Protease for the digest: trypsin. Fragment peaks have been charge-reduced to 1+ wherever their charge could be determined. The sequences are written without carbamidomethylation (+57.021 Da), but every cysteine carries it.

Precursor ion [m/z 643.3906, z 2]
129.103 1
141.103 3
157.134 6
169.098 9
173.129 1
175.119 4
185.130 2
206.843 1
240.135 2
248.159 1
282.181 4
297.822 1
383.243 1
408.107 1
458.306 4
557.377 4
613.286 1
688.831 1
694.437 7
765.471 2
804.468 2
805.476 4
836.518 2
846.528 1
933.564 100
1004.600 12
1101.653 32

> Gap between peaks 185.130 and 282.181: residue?
Between the peaks lies a gap of 97.051, matching proline (P), for which the residue mass is 97.053.

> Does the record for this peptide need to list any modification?
Modifications to report: none.

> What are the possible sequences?
ALPAPAAHVALVR (almost certain)

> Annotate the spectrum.
141.103 = internal-PA-CO, 157.134 = a2, 169.098 = internal-PA, 175.119 = y1, 185.130 = b2, 240.135 = internal-APA, 282.181 = b3, 383.243 = y7++, 458.306 = y4, 557.377 = y5, 694.437 = y6, 765.471 = y7, 836.518 = y8, 933.564 = y9, 1004.600 = y10, 1101.653 = y11

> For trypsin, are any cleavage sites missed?
Count: 0.

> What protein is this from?
Fatty acid synthase (LOC113498344, A0A7E5W0P0, Trichoplusia ni), residues 787 to 799.